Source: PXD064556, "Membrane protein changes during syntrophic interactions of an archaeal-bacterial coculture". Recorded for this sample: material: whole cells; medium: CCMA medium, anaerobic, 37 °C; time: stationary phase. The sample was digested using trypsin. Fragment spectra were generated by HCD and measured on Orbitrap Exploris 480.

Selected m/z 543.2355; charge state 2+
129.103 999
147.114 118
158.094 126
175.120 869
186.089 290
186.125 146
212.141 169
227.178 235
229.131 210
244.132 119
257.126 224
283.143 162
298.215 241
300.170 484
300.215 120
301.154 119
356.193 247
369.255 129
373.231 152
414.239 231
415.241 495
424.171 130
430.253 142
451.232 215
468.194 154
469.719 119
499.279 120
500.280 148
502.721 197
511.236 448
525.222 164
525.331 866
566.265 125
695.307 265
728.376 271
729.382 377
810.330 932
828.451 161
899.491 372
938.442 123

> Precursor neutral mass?
Mass (neutral) 1084.456 Da, computed as (m/z − 1.00728) × 2.

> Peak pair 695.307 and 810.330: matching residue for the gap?
Difference 115.023, in line with aspartate (D) (residue mass 115.027).

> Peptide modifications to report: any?
Yes, specifically oxidation on M1.

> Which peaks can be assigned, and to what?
[(158.094, "y1-NH3"), (175.120, "y1"), (212.141, "b2-CH4SO"), (451.232, "y3"), (469.719, "y7^2+"), (511.236, "precursor-CH4SO^2+"), (566.265, "y4"), (695.307, "y5"), (810.330, "y6"), (938.442, "y7")]

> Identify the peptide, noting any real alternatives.
M[Oxidation]KDEDFER
Probability: 99%